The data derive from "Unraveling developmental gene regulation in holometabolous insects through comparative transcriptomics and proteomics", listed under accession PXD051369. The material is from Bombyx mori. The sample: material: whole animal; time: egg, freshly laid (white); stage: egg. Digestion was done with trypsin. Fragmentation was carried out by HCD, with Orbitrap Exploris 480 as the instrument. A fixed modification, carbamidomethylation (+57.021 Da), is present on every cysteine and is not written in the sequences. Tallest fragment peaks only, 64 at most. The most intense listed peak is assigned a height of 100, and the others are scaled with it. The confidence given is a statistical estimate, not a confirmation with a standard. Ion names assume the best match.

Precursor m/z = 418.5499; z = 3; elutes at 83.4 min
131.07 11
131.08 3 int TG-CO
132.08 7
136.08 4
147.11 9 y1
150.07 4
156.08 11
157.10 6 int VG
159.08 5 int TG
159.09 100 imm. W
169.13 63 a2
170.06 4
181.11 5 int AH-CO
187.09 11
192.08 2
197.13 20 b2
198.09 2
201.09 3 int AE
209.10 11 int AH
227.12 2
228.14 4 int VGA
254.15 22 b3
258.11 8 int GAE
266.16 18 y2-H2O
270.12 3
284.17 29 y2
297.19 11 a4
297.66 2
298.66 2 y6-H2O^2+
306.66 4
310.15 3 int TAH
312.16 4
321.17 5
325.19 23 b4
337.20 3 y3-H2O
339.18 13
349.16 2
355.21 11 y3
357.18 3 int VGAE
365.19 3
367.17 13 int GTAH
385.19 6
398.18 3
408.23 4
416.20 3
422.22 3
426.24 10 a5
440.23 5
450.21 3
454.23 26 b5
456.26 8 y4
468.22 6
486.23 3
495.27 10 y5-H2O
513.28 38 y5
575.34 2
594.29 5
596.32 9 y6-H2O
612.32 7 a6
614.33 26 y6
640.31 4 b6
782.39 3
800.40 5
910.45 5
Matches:
1. PVGAEWTGTAHK (very high)
Formula: C56H84N16O17
Monoisotopic mass: 1252.6200 Da
Precursor neutral mass: 1252.628 Da